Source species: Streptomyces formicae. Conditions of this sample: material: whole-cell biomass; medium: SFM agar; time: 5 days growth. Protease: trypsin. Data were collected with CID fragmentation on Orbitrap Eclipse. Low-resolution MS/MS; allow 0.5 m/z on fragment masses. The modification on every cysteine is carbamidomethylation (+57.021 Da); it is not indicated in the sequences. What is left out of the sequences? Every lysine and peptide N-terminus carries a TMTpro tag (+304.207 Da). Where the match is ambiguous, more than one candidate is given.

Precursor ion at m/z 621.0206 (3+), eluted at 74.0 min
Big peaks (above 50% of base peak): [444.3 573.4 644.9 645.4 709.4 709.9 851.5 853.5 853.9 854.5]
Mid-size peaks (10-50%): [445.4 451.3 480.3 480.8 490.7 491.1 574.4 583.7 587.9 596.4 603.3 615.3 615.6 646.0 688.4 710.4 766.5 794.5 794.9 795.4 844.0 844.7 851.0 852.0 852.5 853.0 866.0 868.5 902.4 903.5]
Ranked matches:
  RGQLAETLDEIGVR | very high
PTMs: only the fixed ones; Chemical formula: C73[13C]7H138N22[15N]2O26; Calculated monoisotopic mass: 1860.0390 Da; Cleavages seen: 6 of 13; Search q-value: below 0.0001; Protein match: Cytoplasmic membrane protein FsxA (KY5_3034c, A0A291Q8U8); Position in protein: 20-33; Species: Streptomyces formicae
Identified fragments:
* 444.3 = y4
* 445.4 = y4 M+1
* 480.3 = b6^2+
* 573.4 = y5
* 574.4 = y5 M+1
* 615.3 = p-H2O^3+
* 644.9 = b9^2+
* 688.4 = y6
* 709.4 = b10^2+
* 794.5 = b12^2+
* 844.0 = b13^2+
* 902.4 = y8